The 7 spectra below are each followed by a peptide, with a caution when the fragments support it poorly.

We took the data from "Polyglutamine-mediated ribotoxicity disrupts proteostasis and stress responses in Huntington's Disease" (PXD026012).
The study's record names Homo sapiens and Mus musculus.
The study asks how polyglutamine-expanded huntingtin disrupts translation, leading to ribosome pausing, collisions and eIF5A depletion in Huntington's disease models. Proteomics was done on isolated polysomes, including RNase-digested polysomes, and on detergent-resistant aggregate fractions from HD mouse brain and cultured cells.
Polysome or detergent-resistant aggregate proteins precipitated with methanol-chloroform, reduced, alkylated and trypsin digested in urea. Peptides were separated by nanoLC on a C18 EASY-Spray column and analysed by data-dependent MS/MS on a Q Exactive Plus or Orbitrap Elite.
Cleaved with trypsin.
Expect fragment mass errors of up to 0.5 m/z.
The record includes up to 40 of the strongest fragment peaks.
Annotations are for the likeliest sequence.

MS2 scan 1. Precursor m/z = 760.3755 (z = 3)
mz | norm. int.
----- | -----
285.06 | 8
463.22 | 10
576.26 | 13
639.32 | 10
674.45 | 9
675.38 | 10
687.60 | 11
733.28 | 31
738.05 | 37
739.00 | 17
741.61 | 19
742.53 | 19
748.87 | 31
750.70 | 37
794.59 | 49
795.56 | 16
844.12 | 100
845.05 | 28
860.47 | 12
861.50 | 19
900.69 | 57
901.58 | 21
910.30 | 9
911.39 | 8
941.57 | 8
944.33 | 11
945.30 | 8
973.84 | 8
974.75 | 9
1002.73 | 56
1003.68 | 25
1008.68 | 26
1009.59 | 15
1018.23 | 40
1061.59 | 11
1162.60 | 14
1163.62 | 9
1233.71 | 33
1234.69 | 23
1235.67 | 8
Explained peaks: 463.22 is b4-NH3+ | 576.26 is b5-NH3+ | 674.45 is b6-H2O+ | 675.38 is b6-NH3+ | 687.60 is y12++ | 738.05 is y13++ | 794.59 is y14++ | 844.12 is y15++ | 900.69 is y16++ | 944.33 is y7+ | 945.30 is y7+ iso1 | 973.84 is y17++ | 1002.73 is y18++ | 1008.68 is b18-H2O++
Interpretation: QFGFIVLTTSAGIM[Carbamidomethyl]DHEEAR (prob. 0.15) / QFGFIVLTTSAGIMDH[Carbamidomethyl]EEAR (prob. 0.10) / QFGFIVLTTSAGIMDHE[Carbamidomethyl]EAR (prob. 0.05) / QFGFIVLTTSAGIMDHEE[Carbamidomethyl]AR (prob. 0.05)
The doubt is over which residue is modified.

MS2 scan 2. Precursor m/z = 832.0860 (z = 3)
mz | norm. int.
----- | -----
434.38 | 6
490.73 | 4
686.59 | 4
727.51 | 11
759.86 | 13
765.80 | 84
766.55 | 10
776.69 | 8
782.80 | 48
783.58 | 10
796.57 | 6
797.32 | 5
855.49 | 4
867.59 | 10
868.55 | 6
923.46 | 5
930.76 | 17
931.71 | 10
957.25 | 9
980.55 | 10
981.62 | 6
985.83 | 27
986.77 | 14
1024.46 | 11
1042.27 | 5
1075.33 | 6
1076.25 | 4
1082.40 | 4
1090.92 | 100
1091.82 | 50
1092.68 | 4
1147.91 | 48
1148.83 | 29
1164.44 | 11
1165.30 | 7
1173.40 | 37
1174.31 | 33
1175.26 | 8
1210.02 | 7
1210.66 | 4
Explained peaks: 686.59 is b13++ | 765.80 is y20+++ | 796.57 is y13-H2O++ | 867.59 is b9-H2O+ | 923.46 is y7+ | 957.25 is y16++ | 985.83 is y17++ | 1024.46 is y8+ | 1042.27 is y18++ | 1090.92 is y19++ | 1147.91 is y20++
Interpretation: SINPLGGFVHYGEVTNDFVM[Carbamidomethyl]LK (prob. 0.25) / SINPLGGFVHYGEVTND[Carbamidomethyl]FVMLK (prob. 0.10)
The doubt is over which residue is modified.

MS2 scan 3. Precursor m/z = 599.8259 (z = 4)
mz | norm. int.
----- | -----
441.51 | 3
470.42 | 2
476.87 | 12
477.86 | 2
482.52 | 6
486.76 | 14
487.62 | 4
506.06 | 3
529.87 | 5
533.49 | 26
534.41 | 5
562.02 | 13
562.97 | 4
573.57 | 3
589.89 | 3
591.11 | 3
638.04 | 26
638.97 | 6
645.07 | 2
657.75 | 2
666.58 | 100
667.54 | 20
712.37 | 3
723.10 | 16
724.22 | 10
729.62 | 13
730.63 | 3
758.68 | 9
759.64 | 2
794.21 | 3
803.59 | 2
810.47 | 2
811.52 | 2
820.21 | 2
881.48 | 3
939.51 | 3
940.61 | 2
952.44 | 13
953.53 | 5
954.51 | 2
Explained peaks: 476.87 is b9++ or y14-NH3+++ | 533.49 is b10++ | 562.02 is b11++ | 638.04 is y12++ | 666.58 is y13++ | 723.10 is y14++ | 758.68 is y15++ | 794.21 is y16++ | 810.47 is b7+ | 881.48 is b8+ | 952.44 is b9+ | 953.53 is b9+ iso1
Interpretation: YVASYLLAALGGNSSPSAK[Carbamyl]DIKK (prob. 0.15) / YVASYLLAALGGNSSPSAKDIK[Carbamyl]K (prob. 0.15)
The doubt is over which residue is modified.

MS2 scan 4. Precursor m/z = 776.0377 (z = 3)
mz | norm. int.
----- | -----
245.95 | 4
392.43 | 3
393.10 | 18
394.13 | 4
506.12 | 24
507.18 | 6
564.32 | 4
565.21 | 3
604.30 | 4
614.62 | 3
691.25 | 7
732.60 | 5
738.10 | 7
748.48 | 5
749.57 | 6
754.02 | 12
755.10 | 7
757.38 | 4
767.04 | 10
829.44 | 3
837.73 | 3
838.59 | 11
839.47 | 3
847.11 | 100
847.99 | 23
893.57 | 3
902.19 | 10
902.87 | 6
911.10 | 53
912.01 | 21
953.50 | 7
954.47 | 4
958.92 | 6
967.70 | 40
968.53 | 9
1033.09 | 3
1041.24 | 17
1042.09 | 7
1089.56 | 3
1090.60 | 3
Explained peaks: 245.95 is b2+ | 393.10 is b3+ | 394.13 is b3+ iso1 | 506.12 is b4+ | 507.18 is b4+ iso1 | 604.30 is y5+ | 691.25 is y6+ | 838.59 is y7+ or y15-NH3++ | 847.11 is y15++ | 902.19 is y16-H2O++ or y16-NH3++ | 911.10 is y16++ | 953.50 is y8+ | 954.47 is y8+ iso1 | 967.70 is y17++ | 1041.24 is y18++ | 1090.60 is b19++
Interpretation: [Carbamyl]-AMFLQPDLDSLVDFSTNNQK (prob. 0.35)

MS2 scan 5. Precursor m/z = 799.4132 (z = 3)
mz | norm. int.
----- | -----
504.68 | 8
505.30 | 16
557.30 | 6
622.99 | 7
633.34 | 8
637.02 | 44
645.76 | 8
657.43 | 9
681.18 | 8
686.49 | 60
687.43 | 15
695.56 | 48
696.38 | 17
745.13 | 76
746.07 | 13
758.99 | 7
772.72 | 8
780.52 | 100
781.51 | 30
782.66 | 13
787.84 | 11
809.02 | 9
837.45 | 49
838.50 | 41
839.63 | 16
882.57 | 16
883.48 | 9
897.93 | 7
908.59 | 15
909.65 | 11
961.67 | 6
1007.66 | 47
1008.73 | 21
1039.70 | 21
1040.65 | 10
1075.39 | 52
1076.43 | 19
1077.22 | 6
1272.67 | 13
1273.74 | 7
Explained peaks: 505.30 is y4+ | 633.34 is y5+ | 637.02 is b11-H2O++ | 686.49 is b12-H2O++ | 695.56 is b12++ | 745.13 is b13++ | 780.52 is y6+ | 781.51 is y6+ iso1 | 809.02 is b15++ | 837.45 is y7+ | 882.57 is b16++ | 908.59 is y8+ | 909.65 is y8+ iso1 | 1007.66 is y9+ | 1008.73 is y9+ iso1 | 1039.70 is b18++ | 1075.39 is b19++ | 1272.67 is b11-H2O+
Interpretation: [Carbamyl]-GVQYLNEIKDSVVAGFQWATK (prob. 0.20) / GVQYLNEIK[Carbamyl]DSVVAGFQWATK (prob. 0.10)
The doubt is over which residue is modified.

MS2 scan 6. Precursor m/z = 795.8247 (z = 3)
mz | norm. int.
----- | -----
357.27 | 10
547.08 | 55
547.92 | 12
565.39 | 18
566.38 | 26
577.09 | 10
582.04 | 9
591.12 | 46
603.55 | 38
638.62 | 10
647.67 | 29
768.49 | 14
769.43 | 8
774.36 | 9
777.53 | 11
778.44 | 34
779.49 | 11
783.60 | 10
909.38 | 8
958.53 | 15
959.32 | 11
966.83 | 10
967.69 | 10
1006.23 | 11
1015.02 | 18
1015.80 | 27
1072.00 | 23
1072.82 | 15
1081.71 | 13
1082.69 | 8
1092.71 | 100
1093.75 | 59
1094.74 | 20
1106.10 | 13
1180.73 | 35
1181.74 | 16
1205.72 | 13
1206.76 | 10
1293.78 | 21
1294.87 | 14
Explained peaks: 357.27 is y3+ | 547.08 is y10++ | 582.04 is b12-H2O++ | 591.12 is b12++ | 603.55 is y11++ | 638.62 is b13-H2O++ | 647.67 is b13++ | 768.49 is y7+ or b7+ | 774.36 is y15++ | 909.38 is b18++ | 958.53 is b19++ | 1006.23 is b20-H2O++ | 1015.02 is b20++ | 1072.00 is b21++ | 1081.71 is b11+ | 1082.69 is b11+ iso1 | 1092.71 is y10+ | 1093.75 is y10+ iso1 | 1180.73 is b12+ | 1181.74 is b12+ iso1 | 1205.72 is y11+ | 1206.76 is y11+ iso1 | 1293.78 is b13+ | 1294.87 is b13+ iso1
Interpretation: [Carbamyl]-LLGKVTIAQGGVLPNIQAVLLPK (prob. 0.25) / LLGK[Carbamyl]VTIAQGGVLPNIQAVLLPK (prob. 0.10)
The doubt is over which residue is modified.

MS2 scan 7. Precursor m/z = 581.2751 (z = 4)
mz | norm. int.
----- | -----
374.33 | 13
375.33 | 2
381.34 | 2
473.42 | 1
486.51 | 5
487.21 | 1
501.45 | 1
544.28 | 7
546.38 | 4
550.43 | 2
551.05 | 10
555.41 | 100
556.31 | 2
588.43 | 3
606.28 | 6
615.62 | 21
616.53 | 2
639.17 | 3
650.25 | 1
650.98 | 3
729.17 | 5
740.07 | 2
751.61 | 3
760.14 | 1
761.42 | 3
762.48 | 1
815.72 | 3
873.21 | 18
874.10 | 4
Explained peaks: none made
Interpretation: unassigned